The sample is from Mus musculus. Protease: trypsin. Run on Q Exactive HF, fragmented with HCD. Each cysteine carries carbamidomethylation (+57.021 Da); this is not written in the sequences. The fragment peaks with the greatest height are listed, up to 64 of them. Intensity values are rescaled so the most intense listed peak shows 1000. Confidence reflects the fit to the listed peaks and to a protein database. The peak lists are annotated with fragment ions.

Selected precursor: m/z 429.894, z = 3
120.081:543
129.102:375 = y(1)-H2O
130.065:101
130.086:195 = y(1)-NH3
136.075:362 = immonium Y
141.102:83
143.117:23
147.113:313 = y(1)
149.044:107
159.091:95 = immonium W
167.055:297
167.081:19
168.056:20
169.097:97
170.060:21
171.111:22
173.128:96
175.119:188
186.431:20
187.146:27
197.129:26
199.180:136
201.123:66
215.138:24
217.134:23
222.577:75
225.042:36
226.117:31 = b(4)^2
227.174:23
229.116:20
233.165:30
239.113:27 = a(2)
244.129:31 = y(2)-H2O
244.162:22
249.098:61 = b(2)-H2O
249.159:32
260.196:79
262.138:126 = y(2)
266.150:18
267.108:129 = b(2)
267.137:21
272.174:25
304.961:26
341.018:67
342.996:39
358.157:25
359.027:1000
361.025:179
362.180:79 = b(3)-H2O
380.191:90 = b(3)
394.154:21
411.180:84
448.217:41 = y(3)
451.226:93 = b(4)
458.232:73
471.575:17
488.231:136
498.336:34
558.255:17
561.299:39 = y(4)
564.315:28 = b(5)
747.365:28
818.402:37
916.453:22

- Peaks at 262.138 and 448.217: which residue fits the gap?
  The interval measures 186.079 and matches tryptophan (W), residue mass 186.079.

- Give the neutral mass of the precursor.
  Taking the proton mass 1.00728 off the m/z and then multiplying by 3 gives 1286.660 Da.

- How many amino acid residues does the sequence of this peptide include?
  Its length is 10 residues.

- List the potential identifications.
  HEIALYIWDK - secure, 99%

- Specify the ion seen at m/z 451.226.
  m/z 451.226 = b(4); the first 4 residues (HEIA), charge 1+.

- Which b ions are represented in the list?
  b2, b3, b4 and b5.

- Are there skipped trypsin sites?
  Count: 0.